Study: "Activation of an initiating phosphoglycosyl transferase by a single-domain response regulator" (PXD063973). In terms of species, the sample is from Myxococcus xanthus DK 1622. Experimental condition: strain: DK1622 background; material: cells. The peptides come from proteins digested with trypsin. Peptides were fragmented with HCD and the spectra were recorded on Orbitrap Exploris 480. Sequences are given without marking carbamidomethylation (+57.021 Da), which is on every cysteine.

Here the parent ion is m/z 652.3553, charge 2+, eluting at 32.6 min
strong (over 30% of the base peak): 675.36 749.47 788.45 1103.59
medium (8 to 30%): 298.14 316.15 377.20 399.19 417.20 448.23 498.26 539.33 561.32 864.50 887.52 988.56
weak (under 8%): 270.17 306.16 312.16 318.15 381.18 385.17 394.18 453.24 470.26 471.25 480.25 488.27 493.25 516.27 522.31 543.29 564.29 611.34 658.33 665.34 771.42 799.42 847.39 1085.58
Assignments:
298.14 → b3-H2O
306.16 → y2
316.15 → b3
377.20 → y3
399.19 → b4-H2O
417.20 → b4
448.23 → y4
488.27 → a5
498.26 → b5-H2O
516.27 → b5
543.29 → y10-H2O++
561.32 → y5
611.34 → b6-H2O
658.33 → y6-NH3
675.36 → y6
771.42 → y7-NH3
788.45 → y7
887.52 → y8
988.56 → y9
1085.58 → y10-H2O
1103.59 → y10
Top hit: SLDTVLNLAAMR
Match probability: 99%
Other candidates: none
Molecular formula: C55H98N16O18S; Matched intensity: 76%; Cleavages seen: 9 of 11; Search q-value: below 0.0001; From protein: Serine/threonine protein kinase (MXAN_7371, Q1CVU5); Protein positions: 115-126; Species: Myxococcus xanthus; Residues the ladder does not order: S1-L2, M11-R12
Apparently also in the isolation window: VM[Oxidation]FVATANQLDPIPGPLR, 3+, precursor 652.35. Ions: b3 394.18, b4 493.25, y5 539.33, y7 749.47, y8 864.50